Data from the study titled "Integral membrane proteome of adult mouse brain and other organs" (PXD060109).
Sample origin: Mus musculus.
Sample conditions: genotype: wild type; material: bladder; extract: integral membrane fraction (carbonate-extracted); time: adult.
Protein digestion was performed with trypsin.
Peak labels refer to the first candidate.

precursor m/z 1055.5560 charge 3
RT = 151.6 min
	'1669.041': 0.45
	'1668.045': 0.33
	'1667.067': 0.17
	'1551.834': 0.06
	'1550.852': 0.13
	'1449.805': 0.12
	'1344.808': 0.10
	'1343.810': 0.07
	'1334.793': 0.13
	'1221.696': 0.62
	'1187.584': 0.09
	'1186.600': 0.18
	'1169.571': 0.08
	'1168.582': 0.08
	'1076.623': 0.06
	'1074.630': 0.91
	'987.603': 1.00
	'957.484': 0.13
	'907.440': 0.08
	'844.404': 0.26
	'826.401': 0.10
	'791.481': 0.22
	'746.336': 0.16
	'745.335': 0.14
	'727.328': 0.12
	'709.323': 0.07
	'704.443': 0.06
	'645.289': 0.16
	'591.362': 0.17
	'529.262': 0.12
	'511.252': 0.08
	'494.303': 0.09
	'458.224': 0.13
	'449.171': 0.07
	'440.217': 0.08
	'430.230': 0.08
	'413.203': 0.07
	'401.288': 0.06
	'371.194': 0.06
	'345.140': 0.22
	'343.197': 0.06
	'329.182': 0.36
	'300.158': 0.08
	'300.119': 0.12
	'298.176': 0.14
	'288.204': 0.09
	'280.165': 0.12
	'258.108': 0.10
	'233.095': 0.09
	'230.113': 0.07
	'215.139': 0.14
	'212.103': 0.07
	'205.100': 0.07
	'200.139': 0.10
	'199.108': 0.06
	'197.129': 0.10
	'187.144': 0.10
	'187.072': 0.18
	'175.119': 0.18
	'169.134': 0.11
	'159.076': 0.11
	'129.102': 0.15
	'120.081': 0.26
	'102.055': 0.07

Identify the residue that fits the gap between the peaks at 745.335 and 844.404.
The gap is 99.069, which matches valine (V), residue mass 99.068.

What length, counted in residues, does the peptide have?
Residue count: 29.

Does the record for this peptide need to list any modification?
Yes. To be listed: oxidation to kynurenine on W26.

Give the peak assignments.
175.12 is y1+ +R, 288.20 is y2+ +L, 401.29 is y3+ +L, 591.36 is y4+ +W[+3.9949], 704.44 is y5+ +I, 791.48 is y6+ +S, 987.60 is y8+ +PV, 494.30 is y8++, 1074.63 is y9+ +S, 1221.70 is y10+ +F, 1334.79 is y11+ +L, 1449.81 is y12+ +D, 1550.85 is y13+ +T, 159.08 is b2+ +SA, 230.11 is b3+ +A, 345.14 is b4+ +D, 458.22 is b5+ +I, 529.26 is b6+ +A, 745.34 is b8+ +SE, 844.40 is b9+ +V, 957.48 is b10+ +L, 1186.60 is b12+ +QT, 212.10 is b3-H2O+, 440.22 is b5-H2O+, 511.25 is b6-H2O+, 727.33 is b8-H2O+, 826.40 is b9-H2O+, 1168.58 is b12-H2O+, 1169.57 is b12-NH3+, 430.23 is a5+, 169.13 is int PV-CO, 187.07 is int AD, 197.13 is int PV, 199.11 is int TP, 205.10 is int TM-CO, 233.10 is int TM, 258.11 is int AAD, 280.17 is int TPV-H2O, 298.18 is int TPV, 300.16 is int ADI, 343.20 is int LQT, 371.19 is int AADI, 449.17 is int TMTD, 645.29 is int PVTMTD, 102.06 is imm E, 120.08 is imm F

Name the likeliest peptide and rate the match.
SAADIASEVLQTPVTMTDLFSPVSIW[+3.9949]LLR - 90%

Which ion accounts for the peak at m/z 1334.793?
m/z 1334.793 represents y11+, namely the last 11 residues (LFSPVSIWLLR), charge 1+.